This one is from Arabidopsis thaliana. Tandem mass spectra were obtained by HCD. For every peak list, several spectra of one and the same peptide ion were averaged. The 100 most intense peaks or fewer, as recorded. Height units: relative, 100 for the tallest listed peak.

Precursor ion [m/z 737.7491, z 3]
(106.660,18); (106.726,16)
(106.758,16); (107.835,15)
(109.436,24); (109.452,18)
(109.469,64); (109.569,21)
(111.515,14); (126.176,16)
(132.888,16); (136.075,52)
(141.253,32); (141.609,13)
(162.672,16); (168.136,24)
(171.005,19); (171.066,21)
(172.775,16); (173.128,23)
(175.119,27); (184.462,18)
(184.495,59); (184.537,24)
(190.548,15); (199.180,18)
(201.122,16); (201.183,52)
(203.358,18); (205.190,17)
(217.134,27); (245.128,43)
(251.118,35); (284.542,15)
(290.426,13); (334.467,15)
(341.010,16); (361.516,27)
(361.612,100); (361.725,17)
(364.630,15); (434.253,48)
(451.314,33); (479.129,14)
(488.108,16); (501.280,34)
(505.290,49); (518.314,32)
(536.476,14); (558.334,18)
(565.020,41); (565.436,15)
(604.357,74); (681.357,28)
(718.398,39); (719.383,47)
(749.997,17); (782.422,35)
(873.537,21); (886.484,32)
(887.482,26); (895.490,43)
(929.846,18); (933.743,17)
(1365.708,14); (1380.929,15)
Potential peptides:
* [iTRAQ8plex]-EAVNVSLAN[Deamidated]LLTYPFVR [strong, 85%]
* [iTRAQ8plex]-EAVN[Deamidated]VSLANLLTYPFVR [very weak, 15%]
The peaks do not settle the modification site.
Explained intensity: 29%
Peak identities for the first candidate:
175.12	y1+
518.31	y4+
681.36	y5+
782.42	y6+
895.49	y7+
434.25	b1+
505.29	b2+
604.36	b3+
718.40	b4+
501.28	y4-NH3+
886.48	b6-H2O+
136.08	Imm-Y
887.48	b6-H2O+ 13C